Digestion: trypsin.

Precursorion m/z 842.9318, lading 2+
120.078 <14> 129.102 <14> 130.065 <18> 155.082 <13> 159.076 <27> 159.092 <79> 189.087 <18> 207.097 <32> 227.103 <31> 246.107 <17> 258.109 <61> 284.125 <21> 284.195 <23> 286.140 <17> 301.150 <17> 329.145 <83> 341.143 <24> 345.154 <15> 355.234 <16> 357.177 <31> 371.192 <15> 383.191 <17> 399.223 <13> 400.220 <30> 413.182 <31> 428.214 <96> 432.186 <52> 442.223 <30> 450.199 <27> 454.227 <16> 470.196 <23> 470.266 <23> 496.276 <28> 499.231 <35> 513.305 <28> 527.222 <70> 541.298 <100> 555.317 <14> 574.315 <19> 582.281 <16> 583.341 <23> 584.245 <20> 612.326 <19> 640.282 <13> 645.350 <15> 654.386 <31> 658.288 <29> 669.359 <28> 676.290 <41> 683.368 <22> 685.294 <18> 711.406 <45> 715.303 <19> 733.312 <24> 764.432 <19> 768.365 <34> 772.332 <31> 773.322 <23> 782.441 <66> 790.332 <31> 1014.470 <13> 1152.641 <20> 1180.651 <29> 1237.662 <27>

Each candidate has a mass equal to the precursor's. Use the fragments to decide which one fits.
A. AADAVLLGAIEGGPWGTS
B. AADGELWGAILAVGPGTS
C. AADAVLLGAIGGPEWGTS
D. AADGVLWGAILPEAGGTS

C
b and y ions matched in the spectrum: 10 for A, 2 for B, 12 for C and 2 for D.

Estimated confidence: 99%
Peaks accounted for: 155.082 = int(GP), 159.076 = int(GT), 159.092 = immonium W, 189.087 = y(2)-H2O, 207.097 = y(2), 227.103 = int(PE), 246.107 = y(3)-H2O, 258.109 = b(3), 284.125 = int(GPE), 284.195 = int(AVL), 286.140 = int(DAV), 301.150 = a(4), 329.145 = b(4), 341.143 = int(GGPE), 345.154 = int(WGT), 355.234 = int(LLGA), 357.177 = int(ADAV), 399.223 = int(DAVL), 400.220 = a(5), 413.182 = int(PEW), 428.214 = b(5), 432.186 = y(4)-H2O, 450.199 = y(4), 513.305 = a(6), 541.298 = b(6), 654.386 = b(7), 658.288 = y(6)-H2O, 676.290 = y(6), 711.406 = b(8), 715.303 = y(7)-H2O, 733.312 = y(7), 764.432 = b(9)-H2O, 772.332 = y(8)-H2O, 782.441 = b(9), 790.332 = y(8)